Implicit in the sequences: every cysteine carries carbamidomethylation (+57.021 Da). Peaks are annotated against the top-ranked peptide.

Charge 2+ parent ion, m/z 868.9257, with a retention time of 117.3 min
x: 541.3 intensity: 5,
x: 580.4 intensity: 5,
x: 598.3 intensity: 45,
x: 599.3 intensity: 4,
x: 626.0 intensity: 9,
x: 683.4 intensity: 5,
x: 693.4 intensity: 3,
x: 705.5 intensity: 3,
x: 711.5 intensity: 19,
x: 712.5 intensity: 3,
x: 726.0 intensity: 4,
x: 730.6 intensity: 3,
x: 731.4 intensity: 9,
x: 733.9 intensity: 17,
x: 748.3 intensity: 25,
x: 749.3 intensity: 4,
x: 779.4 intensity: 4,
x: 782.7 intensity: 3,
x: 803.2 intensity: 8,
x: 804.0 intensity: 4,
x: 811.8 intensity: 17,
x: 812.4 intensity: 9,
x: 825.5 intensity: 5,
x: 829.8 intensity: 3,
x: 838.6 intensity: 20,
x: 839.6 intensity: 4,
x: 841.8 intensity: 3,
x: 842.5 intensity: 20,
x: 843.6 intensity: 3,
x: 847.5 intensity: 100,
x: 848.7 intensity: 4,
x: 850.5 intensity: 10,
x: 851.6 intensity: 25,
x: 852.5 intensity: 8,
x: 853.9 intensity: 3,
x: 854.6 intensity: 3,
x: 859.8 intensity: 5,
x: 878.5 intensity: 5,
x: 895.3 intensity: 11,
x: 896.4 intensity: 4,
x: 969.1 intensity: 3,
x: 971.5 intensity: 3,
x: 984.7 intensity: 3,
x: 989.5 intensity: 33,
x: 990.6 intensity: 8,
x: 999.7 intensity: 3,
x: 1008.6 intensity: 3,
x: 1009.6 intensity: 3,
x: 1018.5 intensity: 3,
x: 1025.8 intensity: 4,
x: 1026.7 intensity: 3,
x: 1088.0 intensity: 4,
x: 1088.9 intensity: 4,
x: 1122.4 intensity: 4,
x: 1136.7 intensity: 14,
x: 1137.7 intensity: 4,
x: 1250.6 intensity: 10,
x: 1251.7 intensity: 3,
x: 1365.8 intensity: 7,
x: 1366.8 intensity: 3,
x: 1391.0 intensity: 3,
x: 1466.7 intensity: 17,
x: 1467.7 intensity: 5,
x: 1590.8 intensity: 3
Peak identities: 598.3 = y6, 989.5 = y9, 748.3 = b7, 842.5 = y8, 711.5 = y7, 811.8 = y15^2, 1466.7 = y13, 733.9 = y13^2, 1136.7 = y10, 895.3 = b8, 1250.6 = y11, 731.4 = b7-17, 626.0 = y11^2, 990.6 = y9+i, 1365.8 = y12, 541.3 = y5, 825.5 = y8-17, 580.4 = y6-18, 683.4 = y12^2, 1467.7 = y13+i, 749.3 = b7+i, 1137.7 = y10+i, 599.3 = y6+i, 1122.4 = b10-17, 896.4 = b8+i, 1366.8 = y12+i, 1251.7 = y11+i, 712.5 = y7+i, 1590.8 = b15, 971.5 = y9-18, 843.6 = y8+i, 693.4 = y7-18
Putative peptide: (+43.01)-AGVTDNFFMIGGHSLK (80%)

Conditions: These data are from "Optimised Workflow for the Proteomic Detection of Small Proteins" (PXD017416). The sample was obtained from Bacillus subtilis subsp. subtilis str. 168. It compares small protein enrichment on small-pore solid phase material, alternative proteases to trypsin (Lys-C, Arg-C, chymotrypsin) and a proteogenomic search database, and applies the protocol to cells grown under 14 conditions. Experimental condition: strain: 168 trp+; material: cells; extract: Lys-C digest; method: LTQ Orbitrap Elite, CID. Protein cleavage by trypsin. Which fragmentation method? CID. Fragment masses are of low resolution, good to about 0.5 m/z.